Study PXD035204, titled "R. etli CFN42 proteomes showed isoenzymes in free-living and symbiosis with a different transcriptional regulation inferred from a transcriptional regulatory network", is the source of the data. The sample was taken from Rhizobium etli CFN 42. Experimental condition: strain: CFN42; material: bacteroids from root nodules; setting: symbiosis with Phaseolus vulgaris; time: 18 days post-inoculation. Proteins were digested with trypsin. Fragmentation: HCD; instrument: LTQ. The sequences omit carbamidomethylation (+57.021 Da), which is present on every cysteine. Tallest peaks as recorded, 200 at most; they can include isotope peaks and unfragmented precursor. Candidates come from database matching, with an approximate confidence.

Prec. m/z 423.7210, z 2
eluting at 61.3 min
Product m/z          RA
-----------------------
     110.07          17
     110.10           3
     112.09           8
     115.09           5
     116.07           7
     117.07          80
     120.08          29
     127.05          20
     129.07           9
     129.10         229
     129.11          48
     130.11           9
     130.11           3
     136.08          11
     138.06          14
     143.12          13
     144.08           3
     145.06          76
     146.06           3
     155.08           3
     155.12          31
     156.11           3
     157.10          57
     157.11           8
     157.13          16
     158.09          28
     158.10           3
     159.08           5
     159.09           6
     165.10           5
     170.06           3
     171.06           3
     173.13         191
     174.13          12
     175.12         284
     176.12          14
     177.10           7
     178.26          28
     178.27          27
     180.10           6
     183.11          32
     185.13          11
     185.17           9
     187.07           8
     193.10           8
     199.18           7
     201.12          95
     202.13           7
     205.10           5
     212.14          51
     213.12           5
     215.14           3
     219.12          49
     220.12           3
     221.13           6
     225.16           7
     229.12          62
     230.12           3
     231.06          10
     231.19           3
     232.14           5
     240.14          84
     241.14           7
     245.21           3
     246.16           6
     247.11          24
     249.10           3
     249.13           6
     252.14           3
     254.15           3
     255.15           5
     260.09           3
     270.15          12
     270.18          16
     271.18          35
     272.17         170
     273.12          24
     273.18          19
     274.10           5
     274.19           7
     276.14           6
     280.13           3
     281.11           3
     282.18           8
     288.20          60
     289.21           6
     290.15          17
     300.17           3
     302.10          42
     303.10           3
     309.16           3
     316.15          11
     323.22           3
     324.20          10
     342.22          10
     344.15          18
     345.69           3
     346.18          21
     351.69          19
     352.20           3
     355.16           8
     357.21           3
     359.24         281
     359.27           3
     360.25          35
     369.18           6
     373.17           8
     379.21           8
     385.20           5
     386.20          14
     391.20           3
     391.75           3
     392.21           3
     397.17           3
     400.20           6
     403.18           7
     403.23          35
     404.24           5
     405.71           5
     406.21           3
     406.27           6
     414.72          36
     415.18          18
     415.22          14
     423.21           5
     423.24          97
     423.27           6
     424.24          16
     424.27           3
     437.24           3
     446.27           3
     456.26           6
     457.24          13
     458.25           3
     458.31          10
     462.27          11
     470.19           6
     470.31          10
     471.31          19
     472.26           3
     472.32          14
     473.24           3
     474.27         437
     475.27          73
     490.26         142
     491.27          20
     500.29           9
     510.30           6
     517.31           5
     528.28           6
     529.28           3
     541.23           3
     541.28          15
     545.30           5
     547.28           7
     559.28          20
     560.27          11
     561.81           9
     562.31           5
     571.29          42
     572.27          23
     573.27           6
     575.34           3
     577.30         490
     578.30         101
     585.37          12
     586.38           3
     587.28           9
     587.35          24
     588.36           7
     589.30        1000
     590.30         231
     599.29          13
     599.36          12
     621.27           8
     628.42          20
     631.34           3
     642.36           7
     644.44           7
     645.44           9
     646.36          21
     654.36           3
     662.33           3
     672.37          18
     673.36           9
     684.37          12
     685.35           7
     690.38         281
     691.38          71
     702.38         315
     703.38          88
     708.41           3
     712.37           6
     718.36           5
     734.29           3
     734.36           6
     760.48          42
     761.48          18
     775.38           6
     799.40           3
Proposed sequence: GSLDDALR (near certain)
PTMs: none
Elemental formula: C34H59N11O14
Theoretical neutral mass: 845.4243 Da
Matched intensity: 57%
Bonds covered: 6 of 7
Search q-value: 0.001
Source protein: Protein FixA (RHE_PD00224, Q8KIN8)
Protein's organism: Rhizobium etli
Neutral mass: 845.427 Da
Stretches of unproven order: G1-S2
Peak identities: 175.12 = y1; 288.20 = y2; 359.24 = y3; 474.27 = y4; 589.30 = y5; 702.38 = y6; 351.69 = y6^2; 145.06 = b2; 373.17 = b4; 157.11 = y1-H2O; 158.09 = y1-NH3; 271.18 = y2-NH3; 342.22 = y3-NH3; 456.26 = y4-H2O; 457.24 = y4-NH3; 571.29 = y5-H2O; 572.27 = y5-NH3; 684.37 = y6-H2O; 685.35 = y6-NH3; 386.20 = y7-H2O^2; 127.05 = b2-H2O; 240.14 = b3-H2O; 355.16 = b4-H2O; 470.19 = b5-H2O; 541.23 = b6-H2O; 117.07 = a2; 414.72 = p-H2O^2; 157.13 = int AL-CO; 159.08 = int DA-CO; 173.13 = int SL-CO; 183.11 = int SL-H2O; 185.13 = int AL; 187.07 = int DA; 201.12 = int SL; 229.12 = int LD; 231.06 = int DD; 302.10 = int DDA; 316.15 = int SLD; 344.15 = int LDD; 415.18 = int LDDA; 112.09 = R-NH3 immonium; 146.06 = b2 iso1; 174.13 = int SL-CO iso1; 176.12 = y1 iso1; 202.13 = int SL iso1; 230.12 = int LD iso1; 241.14 = b3-H2O iso1; 289.21 = y2 iso1; 303.10 = int DDA iso1; 352.20 = y6^2 iso1; 360.25 = y3 iso1; 415.22 = p-H2O^2 iso1; 458.25 = y4-NH3 iso1; 475.27 = y4 iso1; 573.27 = y5-NH3 iso1; 590.30 = y5 iso1; 703.38 = y6 iso1